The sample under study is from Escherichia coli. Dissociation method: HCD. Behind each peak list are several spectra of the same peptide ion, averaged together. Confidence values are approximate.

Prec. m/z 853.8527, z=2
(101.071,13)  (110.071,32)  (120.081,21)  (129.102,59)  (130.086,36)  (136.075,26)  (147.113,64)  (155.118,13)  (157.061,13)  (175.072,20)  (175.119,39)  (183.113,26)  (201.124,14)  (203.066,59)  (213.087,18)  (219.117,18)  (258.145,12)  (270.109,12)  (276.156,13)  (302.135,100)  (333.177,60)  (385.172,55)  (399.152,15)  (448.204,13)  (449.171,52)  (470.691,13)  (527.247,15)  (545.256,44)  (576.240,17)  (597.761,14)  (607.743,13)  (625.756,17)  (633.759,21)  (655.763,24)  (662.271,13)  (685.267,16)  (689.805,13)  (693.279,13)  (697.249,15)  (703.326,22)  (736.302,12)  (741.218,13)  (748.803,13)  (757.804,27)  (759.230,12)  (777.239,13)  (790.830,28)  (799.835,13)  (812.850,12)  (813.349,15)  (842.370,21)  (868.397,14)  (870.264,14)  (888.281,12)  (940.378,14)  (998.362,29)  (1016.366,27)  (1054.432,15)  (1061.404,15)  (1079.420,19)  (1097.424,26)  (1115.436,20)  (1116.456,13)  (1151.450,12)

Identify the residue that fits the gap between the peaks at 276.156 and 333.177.
The observed gap, 57.021, agrees with the residue mass of glycine (G), 57.021.

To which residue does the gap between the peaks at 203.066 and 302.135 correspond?
The gap is 99.069, which matches valine (V), residue mass 99.068.

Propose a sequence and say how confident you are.
SDVM(ox)VVGFDGTPDGEK, carrying a potassium ion in place of a proton (+37.956 Da) at an undetermined site
Reliability: high
Other candidates: none close

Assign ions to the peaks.
120.081 imm F
129.102 y1-H2O+
130.086 y1-NH3+
147.113 y1+
175.072 a2+
203.066 b2+
258.145 y2-H2O+
270.109 int. PDG
276.156 y2+
302.135 b3+
333.177 y3+
385.172 b4-CH4SO+
399.152 int. PDGE
448.204 y4+
449.171 b4+
527.247 y5-H2O+
545.256 y5+
703.326 y7+
940.378 b9-CH4SO+
1061.404 b10+

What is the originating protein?
Ribose import binding protein RbsB (rbsB, P02925), residues 232 to 247.

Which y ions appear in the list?
y1, y2, y3, y4, y5 and y7.